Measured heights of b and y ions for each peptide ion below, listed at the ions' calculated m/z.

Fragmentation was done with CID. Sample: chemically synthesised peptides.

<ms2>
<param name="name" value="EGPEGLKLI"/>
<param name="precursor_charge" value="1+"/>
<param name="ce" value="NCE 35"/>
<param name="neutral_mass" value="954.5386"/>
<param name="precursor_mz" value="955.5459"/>
<m_z>826.503 824.451 769.482 711.367 672.429 583.272 543.386 486.365 470.188 413.167 373.281 284.124</m_z>
<ab>23 100 14 22 1 26 12 2 1 3 14 15</ab>
<assignment>"y8" "b8" "y7" "b7" "y6" "b6" "y5" "y4" "b5" "b4" "y3" "b3"</assignment>
</ms2>

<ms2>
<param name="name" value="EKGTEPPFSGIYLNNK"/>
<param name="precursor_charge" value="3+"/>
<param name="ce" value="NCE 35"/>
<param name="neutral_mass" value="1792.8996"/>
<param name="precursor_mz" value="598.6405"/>
<m_z>1152.605 1143.568 1055.552 1030.484 973.463 908.484 886.430 824.404 821.452 768.888 767.383 764.430 740.378 739.362 710.361 653.819 651.346 642.309 625.332 576.806 572.288 545.257 528.280 515.746 488.283 487.235 454.745 443.719 416.214 411.229 382.719 375.199 370.185 326.177 315.166 273.132 261.156 258.145</m_z>
<ab>1 4 3 7 4 13 11 8 19 6 9 12 1 1 34 26 100 2 86 6 98 22 7 21 45 17 21 17 3 9 7 26 3 15 1 1 2 2</ab>
<assignment>"y10" "b11" "y9" "b10" "b9" "y8" "b8" "b15^2" "y7" "y14^2" "b14^2" "y6" "y13^2" "b7" "b13^2" "b12^2" "y5" "b6" "y11^2" "y10^2" "b11^2" "b5" "y9^2" "b10^2" "y4" "b9^2" "y8^2" "b8^2" "b4" "y7^2" "y6^2" "y3" "b7^2" "y5^2" "b3" "b5^2" "y2" "b2"</assignment>
</ms2>

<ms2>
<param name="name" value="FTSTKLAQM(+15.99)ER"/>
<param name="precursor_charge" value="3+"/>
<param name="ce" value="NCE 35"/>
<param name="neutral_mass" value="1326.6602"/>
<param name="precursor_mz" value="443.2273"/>
<m_z>891.472 763.377 749.419 678.382 650.293 590.803 579.255 577.282 565.298 540.279 512.760 496.763 451.197 439.243 437.203 382.192 375.213 339.695 336.155 325.650 304.162 290.131 283.153 249.123 226.102 175.119</m_z>
<ab>1 1 1 1 1 24 12 1 1 100 1 4 1 1 41 1 1 1 1 1 1 1 1 17 1 1</ab>
<assignment>"y7" "y6" "b7" "b6" "y5" "y10^2" "y4" "b10^2" "b5" "y9^2" "b9^2" "y8^2" "y3" "b8^2" "b4" "y6^2" "b7^2" "b6^2" "b3" "y5^2" "y2" "y4^2" "b5^2" "b2" "y3^2" "y1"</assignment>
</ms2>

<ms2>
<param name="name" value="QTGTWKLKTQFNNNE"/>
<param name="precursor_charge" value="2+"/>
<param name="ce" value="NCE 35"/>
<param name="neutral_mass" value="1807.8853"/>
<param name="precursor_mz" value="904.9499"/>
<m_z>1579.786 1547.797 1522.765 1433.754 1421.717 1319.711 1235.638 1172.642 1107.543 1044.584 994.459 943.536 866.364 840.921 831.423 815.441 790.397 774.402 765.316 761.886 717.380 711.362 702.357 660.359 637.258 618.323 574.262 554.275 490.189 472.272 408.224 388.183 376.146 287.135 262.103</m_z>
<ab>4 1 1 6 11 17 33 20 75 10 76 30 66 22 100 64 50 33 31 4 13 13 22 4 40 7 11 1 24 6 1 3 10 1 3</ab>
<assignment>"y13" "b13" "y12" "b12" "y11" "b11" "y10" "b10" "y9" "b9" "y8" "b8" "y7" "y14^2" "b14^2" "b7" "y13^2" "b13^2" "y6" "y12^2" "b12^2" "y11^2" "b6" "b11^2" "y5" "y10^2" "b5" "y9^2" "y4" "b8^2" "b7^2" "b4" "y3" "b3" "y2"</assignment>
</ms2>

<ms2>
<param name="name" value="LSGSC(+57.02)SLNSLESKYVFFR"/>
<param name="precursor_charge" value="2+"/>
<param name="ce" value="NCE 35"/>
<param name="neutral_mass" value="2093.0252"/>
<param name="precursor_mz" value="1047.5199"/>
<m_z>1919.921 1893.916 1836.895 1772.852 1749.863 1625.784 1589.832 1526.716 1502.800 1389.716 1363.652 1275.673 1235.557 1188.641 1148.525 1075.557 1019.483 990.978 960.464 947.462 946.515 918.951 906.399 875.435 859.482 819.367 795.420 731.388 705.324 682.330 638.340 594.824 592.240 568.324 505.208 469.256 345.177 322.187</m_z>
<ab>4 1 1 4 3 19 12 13 14 58 10 46 3 27 7 49 8 13 1 100 73 15 3 20 18 8 10 64 4 1 1 1 2 28 2 35 1 6</ab>
<assignment>"b17" "y16" "y15" "b16" "y14" "b15" "y13" "b14" "y12" "y11" "b13" "y10" "b12" "y9" "b11" "y8" "b10" "y17^2" "b17^2" "y16^2" "y7" "y15^2" "b9" "y14^2" "y6" "b8" "y13^2" "y5" "b7" "b13^2" "y10^2" "y9^2" "b6" "y4" "b5" "y3" "b4" "y2"</assignment>
</ms2>

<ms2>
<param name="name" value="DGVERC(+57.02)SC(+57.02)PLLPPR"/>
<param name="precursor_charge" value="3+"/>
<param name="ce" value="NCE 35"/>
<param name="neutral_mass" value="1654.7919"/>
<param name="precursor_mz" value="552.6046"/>
<m_z>1287.582 1174.498 1061.414 964.361 939.508 852.476 804.331 770.890 742.379 741.347 717.298 692.845 692.821 692.445 644.295 628.324 595.393 587.753 557.268 531.211 482.684 482.309 470.258 426.742 402.669 401.167 369.224 359.153 346.726 298.200 279.138 272.172 272.124 241.658 185.116 175.119 173.056</m_z>
<ab>1 1 1 30 1 26 4 2 4 2 5 76 76 76 100 9 9 46 1 18 82 82 4 8 5 2 71 1 71 1 1 4 4 2 1 2 1</ab>
<assignment>"b11" "b10" "b9" "b8" "y8" "y7" "b7" "y13^2" "y12^2" "b13^2" "b6" "y11^2" "b12^2" "y6" "b11^2" "y10^2" "y5" "b10^2" "b5" "b9^2" "b8^2" "y4" "y8^2" "y7^2" "b7^2" "b4" "y3" "b6^2" "y6^2" "y5^2" "b5^2" "y2" "b3" "y4^2" "y3^2" "y1" "b2"</assignment>
</ms2>

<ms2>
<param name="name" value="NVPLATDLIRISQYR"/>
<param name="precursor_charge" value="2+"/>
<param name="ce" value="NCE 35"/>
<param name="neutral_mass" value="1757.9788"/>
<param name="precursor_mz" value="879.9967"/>
<m_z>1584.874 1545.875 1448.822 1421.811 1335.738 1293.753 1264.701 1206.720 1163.653 1093.636 1048.626 937.535 935.542 824.451 822.975 822.458 792.941 773.441 724.915 711.409 711.367 668.373 666.357 632.854 596.340 582.330 553.273 547.322 524.817 495.293 468.275 466.241 424.255 338.182 311.171</m_z>
<ab>11 4 2 3 3 5 4 8 3 11 26 5 19 20 29 29 18 100 13 9 9 10 24 4 6 13 9 3 79 7 6 6 4 4 2</ab>
<assignment>"b14" "y13" "y12" "b13" "y11" "b12" "y10" "b11" "y9" "b10" "y8" "b9" "y7" "b8" "y14^2" "y6" "b14^2" "y13^2" "y12^2" "b13^2" "b7" "y11^2" "y5" "y10^2" "b6" "y9^2" "y4" "b10^2" "y8^2" "b5" "y7^2" "y3" "b4" "y2" "b3"</assignment>
</ms2>

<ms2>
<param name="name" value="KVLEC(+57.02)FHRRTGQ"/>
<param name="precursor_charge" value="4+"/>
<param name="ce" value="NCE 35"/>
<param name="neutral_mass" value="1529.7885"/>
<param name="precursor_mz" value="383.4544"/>
<m_z>652.320 630.328 617.348 595.778 531.257 470.297 468.238 461.247 451.241 443.240 435.216 409.557 397.521 389.202 377.707 357.524 354.507 341.255 315.668 309.178 305.146 301.163 252.140 235.652 231.127 228.171 206.454 204.098 171.131 147.076</m_z>
<ab>16 2 1 45 43 15 100 4 77 8 49 3 1 1 41 6 29 8 3 6 17 6 3 2 1 2 1 1 1 7</ab>
<assignment>"y10^2" "b5" "y5" "y9^2" "y8^2" "b4" "y11^3" "y4" "y7^2" "b10^3" "y10^3" "b9^3" "y9^3" "b6^2" "y6^2" "b8^3" "y8^3" "b3" "b5^2" "y5^2" "y3" "y7^3" "y6^3" "b4^2" "y4^2" "b2" "y5^3" "y2" "b3^2" "y1"</assignment>
</ms2>

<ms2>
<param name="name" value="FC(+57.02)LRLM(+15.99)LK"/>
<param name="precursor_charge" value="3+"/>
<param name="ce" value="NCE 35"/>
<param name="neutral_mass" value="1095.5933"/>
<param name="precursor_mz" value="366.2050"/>
<m_z>837.411 789.502 690.376 676.417 577.292 520.316 475.751 475.270 421.190 419.209 407.232 395.254 338.712 308.106 289.149 260.197 147.113</m_z>
<ab>1 1 1 1 1 1 37 58 1 3 1 100 7 12 2 1 2</ab>
<assignment>"b6" "y6" "b5" "y5" "b4" "y4" "b7^2" "y7^2" "b3" "b6^2" "y3" "y6^2" "y5^2" "b2" "b4^2" "y2" "y1"</assignment>
</ms2>